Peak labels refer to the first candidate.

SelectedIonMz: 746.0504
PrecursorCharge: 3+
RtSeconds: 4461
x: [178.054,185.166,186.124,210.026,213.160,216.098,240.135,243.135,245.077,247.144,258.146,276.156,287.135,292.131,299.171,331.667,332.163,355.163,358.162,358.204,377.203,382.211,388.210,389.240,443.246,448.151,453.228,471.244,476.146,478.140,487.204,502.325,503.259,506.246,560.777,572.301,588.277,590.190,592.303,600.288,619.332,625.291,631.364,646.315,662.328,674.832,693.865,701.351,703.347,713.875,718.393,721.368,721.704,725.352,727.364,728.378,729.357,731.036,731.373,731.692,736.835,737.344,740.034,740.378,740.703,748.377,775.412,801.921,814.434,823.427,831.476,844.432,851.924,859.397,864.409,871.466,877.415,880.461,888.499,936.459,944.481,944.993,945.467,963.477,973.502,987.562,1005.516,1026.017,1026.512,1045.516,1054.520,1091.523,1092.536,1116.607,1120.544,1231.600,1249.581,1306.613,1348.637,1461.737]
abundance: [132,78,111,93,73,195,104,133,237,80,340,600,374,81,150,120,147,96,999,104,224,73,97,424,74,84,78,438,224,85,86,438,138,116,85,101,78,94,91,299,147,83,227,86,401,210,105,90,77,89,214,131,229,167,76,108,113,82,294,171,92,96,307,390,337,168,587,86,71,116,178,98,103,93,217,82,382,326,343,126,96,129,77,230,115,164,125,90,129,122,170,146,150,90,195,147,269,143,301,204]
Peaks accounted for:
* 276.16 = y2
* 377.20 = y3
* 506.25 = y4
* 619.33 = y5
* 748.38 = y6
* 877.42 = y7
* 1005.52 = y8
* 503.26 = y8^2
* 1120.54 = y9
* 560.78 = y9^2
* 1249.58 = y10
* 625.29 = y10^2
* 1348.64 = y11
* 674.83 = y11^2
* 1461.74 = y12
* 731.37 = y12^2
* 823.43 = y14^2
* 880.46 = y15^2
* 944.48 = y16^2
* 1026.02 = y17^2
* 662.33 = b5
* 331.67 = b5^2
* 775.41 = b6
* 388.21 = b6^2
* 888.50 = b7
* 987.56 = b8
* 1116.61 = b9
* 1045.52 = b17^2
* 258.15 = y2-18
* 859.40 = y7-18
* 814.43 = y14-18^2
* 332.16 = b2-17
* 871.47 = b7-17
* 740.38 = p-17^3
* 185.17 = internal IV-28
* 213.16 = internal IV
* 243.14 = internal EL
* 245.08 = internal ED
* 292.13 = internal YQ
* 299.17 = internal NAI
* 1026.51 = y17^2 iso1
Possible peptides: {"K(cam)YQNAIIVEDKEELETEK": "leaning", "(cam)-KYQNAIIVEDKEELETEK": "doubtful"}
Same sequence; the site is what is uncertain.
From protein: 5'-3' exoribonuclease 1 (XRN1, P22147); Protein positions: 484-501; Protein's organism: Saccharomyces cerevisiae; Measured neutral mass: 2235.129 Da

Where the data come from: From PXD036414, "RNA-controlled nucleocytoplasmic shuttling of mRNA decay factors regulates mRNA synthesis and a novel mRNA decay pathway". Derived from Saccharomyces cerevisiae. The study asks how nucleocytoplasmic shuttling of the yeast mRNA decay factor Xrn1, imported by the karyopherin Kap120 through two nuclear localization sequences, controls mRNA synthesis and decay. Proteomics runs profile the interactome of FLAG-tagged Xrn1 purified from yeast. The sample: treatment: anti-FLAG pull-down (bait Xrn1-FLAG); extract: SDS-PAGE in-gel tryptic digest. enzyme=trypsin. Fragmentation: HCD; instrument: Q Exactive.